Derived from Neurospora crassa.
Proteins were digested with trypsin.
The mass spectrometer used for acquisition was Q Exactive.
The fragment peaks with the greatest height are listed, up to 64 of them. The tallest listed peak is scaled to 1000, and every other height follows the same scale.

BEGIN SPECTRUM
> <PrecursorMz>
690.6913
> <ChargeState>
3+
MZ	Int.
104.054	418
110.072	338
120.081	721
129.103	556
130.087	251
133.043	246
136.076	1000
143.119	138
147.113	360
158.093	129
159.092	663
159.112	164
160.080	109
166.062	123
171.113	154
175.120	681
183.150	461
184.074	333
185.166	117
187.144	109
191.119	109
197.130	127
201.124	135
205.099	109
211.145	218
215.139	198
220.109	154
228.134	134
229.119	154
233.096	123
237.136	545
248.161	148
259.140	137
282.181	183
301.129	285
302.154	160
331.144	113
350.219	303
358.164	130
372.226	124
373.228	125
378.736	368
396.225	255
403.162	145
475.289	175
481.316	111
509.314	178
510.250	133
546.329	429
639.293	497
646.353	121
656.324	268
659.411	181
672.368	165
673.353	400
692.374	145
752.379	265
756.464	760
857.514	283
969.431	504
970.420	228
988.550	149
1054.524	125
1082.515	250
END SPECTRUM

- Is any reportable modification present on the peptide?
  Yes, specifically carbamidomethylation on C4 and carbamidomethylation on C7.

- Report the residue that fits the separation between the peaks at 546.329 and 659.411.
  A difference of 113.082 is observed; it matches leucine or isoleucine (L/I), residue mass 113.084.

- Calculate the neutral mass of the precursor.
  Subtract 1.00728 from the m/z and multiply the result by 3: 2069.052 Da.

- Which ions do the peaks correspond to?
  147.11 y1 +K | 248.16 y2 +T | 475.29 y4 +NL | 546.33 y5 +A | 659.41 y6 +I | 756.46 y7 +P | 378.74 y7 2+ | 857.51 y8 +T | 988.55 y9 +M | 237.14 b2 +VH | 350.22 b3 +I | 510.25 b4 +C[+57.0215] | 639.29 b5 +E | 752.38 b6 +I | 969.43 b8 +C[+57.0215]G | 1082.52 b9 +L | 129.10 y1-H2O | 130.09 y1-NH3 | 1054.52 a9 | 282.18 internal PIA | 302.15 internal GLM | 331.14 internal IC[+57.0215]G | 396.23 internal PIAN | 104.05 immonium M | 110.07 immonium H | 133.04 immonium C(cam)

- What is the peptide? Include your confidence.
  VHIC[+57.0215]EIC[+57.0215]GLMTPIANLTK
Probability correct: 0.99

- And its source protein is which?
  DNA-directed RNA polymerase subunit beta (NCU05120, Q7RYF4), residues 1221 to 1238.

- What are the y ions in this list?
  y1, y2, y4, y5, y6, y7, y8 and y9.